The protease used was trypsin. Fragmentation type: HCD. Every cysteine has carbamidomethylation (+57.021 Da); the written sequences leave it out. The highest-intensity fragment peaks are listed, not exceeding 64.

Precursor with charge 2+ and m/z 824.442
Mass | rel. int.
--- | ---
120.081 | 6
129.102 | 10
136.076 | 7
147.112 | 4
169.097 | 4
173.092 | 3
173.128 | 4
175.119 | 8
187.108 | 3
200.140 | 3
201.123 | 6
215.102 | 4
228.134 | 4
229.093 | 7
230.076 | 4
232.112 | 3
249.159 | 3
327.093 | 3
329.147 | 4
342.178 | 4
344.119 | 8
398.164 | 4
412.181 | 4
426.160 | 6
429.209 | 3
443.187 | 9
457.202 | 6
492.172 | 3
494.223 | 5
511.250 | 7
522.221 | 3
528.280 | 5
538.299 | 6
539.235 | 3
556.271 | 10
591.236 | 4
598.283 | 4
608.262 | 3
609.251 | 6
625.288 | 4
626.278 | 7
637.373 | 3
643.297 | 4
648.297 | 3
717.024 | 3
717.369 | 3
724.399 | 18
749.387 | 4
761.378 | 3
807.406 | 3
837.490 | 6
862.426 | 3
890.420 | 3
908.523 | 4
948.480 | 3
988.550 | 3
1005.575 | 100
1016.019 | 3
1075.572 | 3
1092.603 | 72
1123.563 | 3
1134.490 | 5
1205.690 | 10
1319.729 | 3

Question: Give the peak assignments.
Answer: 175.119 -> y1 +R; 538.299 -> y4 +SYL; 637.373 -> y5 +V; 724.399 -> y6 +S; 837.490 -> y7 +I; 908.523 -> y8 +A; 1005.575 -> y9 +P; 1092.603 -> y10 +S; 1205.690 -> y11 +L; 1319.729 -> y12 +N; 215.102 -> b2 +VD; 329.147 -> b3 +N; 443.187 -> b4 +N; 556.271 -> b5 +L; 643.297 -> b6 +S; 988.550 -> y9-NH3; 1075.572 -> y10-NH3; 426.160 -> b4-NH3; 539.235 -> b5-NH3; 625.288 -> b6-H2O; 626.278 -> b6-NH3; 187.108 -> a2; 528.280 -> a5; 169.097 -> PA internal; 173.128 -> LS-CO internal; 200.140 -> NL-CO internal; 201.123 -> LS internal; 228.134 -> NL internal; 229.093 -> NN internal; 230.076 -> DN internal; 342.178 -> NNL internal; 344.119 -> DNN internal; 429.209 -> NNLS internal; 457.202 -> DNNL internal; 136.076 -> imm(Y)

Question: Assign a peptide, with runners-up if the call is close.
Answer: VDNNLSPAISVSYLR
Confidence: firm, 99%
Other possibilities: nothing close

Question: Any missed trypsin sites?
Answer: Missed cleavages: none.

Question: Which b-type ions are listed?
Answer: b2, b3, b4, b5 and b6.